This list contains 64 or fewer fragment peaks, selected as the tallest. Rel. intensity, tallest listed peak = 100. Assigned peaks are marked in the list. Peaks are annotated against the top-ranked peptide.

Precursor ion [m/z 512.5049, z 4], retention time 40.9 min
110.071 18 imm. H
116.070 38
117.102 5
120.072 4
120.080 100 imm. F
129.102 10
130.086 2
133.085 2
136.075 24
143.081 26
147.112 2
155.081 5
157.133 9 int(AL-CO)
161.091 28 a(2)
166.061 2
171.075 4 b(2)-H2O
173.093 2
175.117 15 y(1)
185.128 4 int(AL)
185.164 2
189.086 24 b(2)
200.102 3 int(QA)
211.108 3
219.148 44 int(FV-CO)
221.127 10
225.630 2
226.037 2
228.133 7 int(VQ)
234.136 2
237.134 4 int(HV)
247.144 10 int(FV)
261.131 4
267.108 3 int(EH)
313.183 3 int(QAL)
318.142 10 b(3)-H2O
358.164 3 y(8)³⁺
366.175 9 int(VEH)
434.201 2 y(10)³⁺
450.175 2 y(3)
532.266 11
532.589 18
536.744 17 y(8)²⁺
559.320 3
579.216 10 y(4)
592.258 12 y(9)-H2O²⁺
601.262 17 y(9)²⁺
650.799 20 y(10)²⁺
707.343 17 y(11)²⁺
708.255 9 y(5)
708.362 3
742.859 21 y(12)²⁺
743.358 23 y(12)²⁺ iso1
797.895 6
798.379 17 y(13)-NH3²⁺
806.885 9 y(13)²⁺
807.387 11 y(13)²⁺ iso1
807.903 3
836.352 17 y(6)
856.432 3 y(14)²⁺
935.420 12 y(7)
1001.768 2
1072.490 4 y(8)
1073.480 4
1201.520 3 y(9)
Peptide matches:
1. STFVQALVEHVKEEC[Carbamidomethyl]DR (99%)
Modifications: carbamidomethylation on C15
Formula: C87H139N25O30S
Error: +3.1 ppm
Bonds covered: 14 of 16
Protein: Prosaposin (PSAP, P07602)
Protein positions: 216-232
Precursor neutral mass: 2045.990 Da
Residues the ladder does not order: S1-T2, C15-D16

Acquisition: Species of origin: Homo sapiens. Conditions of this sample: material: urine; clinical group: healthy; extract: protein fraction (ultrafiltration retentate, digested); fraction: fraction 7-9; method: LC-MS/MS, Q Exactive. Fragmentation was carried out by HCD.